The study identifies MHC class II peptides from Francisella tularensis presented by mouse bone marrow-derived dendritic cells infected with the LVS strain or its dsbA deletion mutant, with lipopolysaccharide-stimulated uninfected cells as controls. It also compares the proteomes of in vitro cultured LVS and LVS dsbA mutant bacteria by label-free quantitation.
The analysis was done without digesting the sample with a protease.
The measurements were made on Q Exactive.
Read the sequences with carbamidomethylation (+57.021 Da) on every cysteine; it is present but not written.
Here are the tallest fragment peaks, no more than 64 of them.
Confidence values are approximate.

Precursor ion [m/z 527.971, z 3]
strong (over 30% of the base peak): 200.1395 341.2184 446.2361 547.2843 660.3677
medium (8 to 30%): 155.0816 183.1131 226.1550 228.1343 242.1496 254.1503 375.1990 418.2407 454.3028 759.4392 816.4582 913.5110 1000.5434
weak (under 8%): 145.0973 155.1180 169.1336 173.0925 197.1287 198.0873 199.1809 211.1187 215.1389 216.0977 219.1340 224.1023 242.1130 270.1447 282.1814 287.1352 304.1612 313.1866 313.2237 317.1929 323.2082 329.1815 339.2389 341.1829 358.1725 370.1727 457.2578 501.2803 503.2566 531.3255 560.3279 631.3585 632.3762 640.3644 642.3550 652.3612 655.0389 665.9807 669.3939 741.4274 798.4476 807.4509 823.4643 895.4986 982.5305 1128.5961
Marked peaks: y2 +RE at 304.1612; y3 +A at 375.1990; y4 +A at 446.2361; y5 +T at 547.2843; y6 +L at 660.3677; y7 +V at 759.4392; y8 +G at 816.4582; y9 +P at 913.5110; y9++ at 457.2578; y10 +S at 1000.5434; y11 +Q at 1128.5961; b2 +NL at 228.1343; b3 +L at 341.2184; b4 +L at 454.3028; b6 +QS at 669.3939; b8 +PG at 823.4643; y2-NH3 at 287.1352; y3-NH3 at 358.1725; y6-H2O at 642.3550; y7-H2O at 741.4274; y8-H2O at 798.4476; y9-H2O at 895.4986; y10-H2O at 982.5305; b3-H2O at 323.2082; b6-NH3 at 652.3612; a2 at 200.1395; a3 at 313.2237; int TA-CO at 145.0973; int PG at 155.0816; int TA at 173.0925; int LT-H2O at 197.1287; int QS-H2O at 198.0873; int LT at 215.1389; int QS at 216.0977; int SPG-H2O at 224.1023; int SPG at 242.1130; int LQ at 242.1496; int PGV at 254.1503; int LQS at 329.1815; int SPGV at 341.1829; int QSPG at 370.1727
Sequence: NLLLQSPGVLTAARE - 0.99
Modifications: none | Theoretical neutral mass: 1580.8886 Da | Intensity explained: 85% | Organism: Mus musculus | Precursor neutral mass: 1580.891 Da